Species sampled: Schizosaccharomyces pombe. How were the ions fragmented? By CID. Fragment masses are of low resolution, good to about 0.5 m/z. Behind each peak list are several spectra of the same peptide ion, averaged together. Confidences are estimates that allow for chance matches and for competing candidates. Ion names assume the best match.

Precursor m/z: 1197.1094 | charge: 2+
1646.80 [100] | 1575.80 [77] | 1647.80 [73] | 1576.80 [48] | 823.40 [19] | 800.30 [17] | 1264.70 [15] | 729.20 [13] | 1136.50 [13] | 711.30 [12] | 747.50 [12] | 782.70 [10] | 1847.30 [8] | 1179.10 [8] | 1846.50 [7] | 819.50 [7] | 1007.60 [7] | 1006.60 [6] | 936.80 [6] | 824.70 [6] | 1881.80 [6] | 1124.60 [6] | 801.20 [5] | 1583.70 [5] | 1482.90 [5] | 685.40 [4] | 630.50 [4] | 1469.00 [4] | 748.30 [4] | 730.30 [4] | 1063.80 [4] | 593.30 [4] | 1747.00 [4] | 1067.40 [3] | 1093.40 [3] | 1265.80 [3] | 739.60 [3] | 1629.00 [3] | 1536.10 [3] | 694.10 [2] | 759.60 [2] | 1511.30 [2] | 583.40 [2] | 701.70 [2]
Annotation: y5 593.30, b8-H2O 729.20, b8-H2O iso1 730.30, b8 747.50, b9-H2O 800.30, b9-H2O iso1 801.20, y7 823.40, y9 1007.60, y10 1136.50, y11 1264.70, y11 iso1 1265.80, y14 1575.80, y14 iso1 1576.80, y15-H2O 1629.00, y15 1646.80, y15 iso1 1647.80, b19-H2O 1881.80
Possible identities:
1. GTTSEATVAPTIQEAIETVM(+15.99)SIK (prob. 99%)
PTMs: oxidation on M20 | Protein's organism: Schizosaccharomyces pombe | Residues whose order the peaks leave open: G1-V8, P10-I12, A15-I16, E17-T18, V19-K23